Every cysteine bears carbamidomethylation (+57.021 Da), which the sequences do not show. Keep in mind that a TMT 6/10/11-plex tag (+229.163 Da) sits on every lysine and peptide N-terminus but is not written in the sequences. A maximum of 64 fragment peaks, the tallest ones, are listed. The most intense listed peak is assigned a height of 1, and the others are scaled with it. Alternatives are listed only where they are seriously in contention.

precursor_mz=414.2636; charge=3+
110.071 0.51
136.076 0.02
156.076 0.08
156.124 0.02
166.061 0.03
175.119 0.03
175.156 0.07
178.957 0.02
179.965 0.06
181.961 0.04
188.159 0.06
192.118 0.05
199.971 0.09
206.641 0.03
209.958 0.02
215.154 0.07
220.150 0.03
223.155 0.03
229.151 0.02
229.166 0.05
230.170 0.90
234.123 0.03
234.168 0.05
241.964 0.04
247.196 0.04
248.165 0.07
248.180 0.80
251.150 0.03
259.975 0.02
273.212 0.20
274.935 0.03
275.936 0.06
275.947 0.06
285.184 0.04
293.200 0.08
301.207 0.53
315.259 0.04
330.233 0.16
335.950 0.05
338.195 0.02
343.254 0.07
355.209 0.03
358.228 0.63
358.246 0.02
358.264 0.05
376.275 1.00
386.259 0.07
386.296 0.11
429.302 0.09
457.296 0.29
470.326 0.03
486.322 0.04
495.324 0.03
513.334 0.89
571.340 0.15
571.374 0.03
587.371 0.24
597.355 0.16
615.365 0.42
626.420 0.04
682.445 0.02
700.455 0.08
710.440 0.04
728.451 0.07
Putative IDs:
- QVGTLHK (95%)
Calculated mass: 1239.7705 Da
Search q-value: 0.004
Protein match: Epithelial splicing regulatory protein 2 (Esrp2, Q8K0G8)
Position in protein: 66-72
Neutral mass: 1239.769 Da
Order not shown by the fragments: G3-T4
Ions assigned: 110.071 is imm H; 223.155 is int. LH-CO; 230.170 is intact tag; 251.150 is int. LH; 330.233 is a(1); 358.228 is b(1); 358.264 is y(1)-H2O; 376.275 is y(1); 429.302 is a(2); 457.296 is b(2); 486.322 is a(3); 495.324 is y(2)-H2O; 513.334 is y(2); 587.371 is a(4); 597.355 is b(4)-H2O; 615.365 is b(4); 626.420 is y(3); 700.455 is a(5); 710.440 is b(5)-H2O; 728.451 is b(5)

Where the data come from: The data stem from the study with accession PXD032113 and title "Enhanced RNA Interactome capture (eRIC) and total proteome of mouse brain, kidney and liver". Biological source: Mus musculus. Experimental condition: strain: C57BL/6J; genotype: wild type. The digest was prepared with trypsin. Instrument used: Orbitrap Fusion Lumos.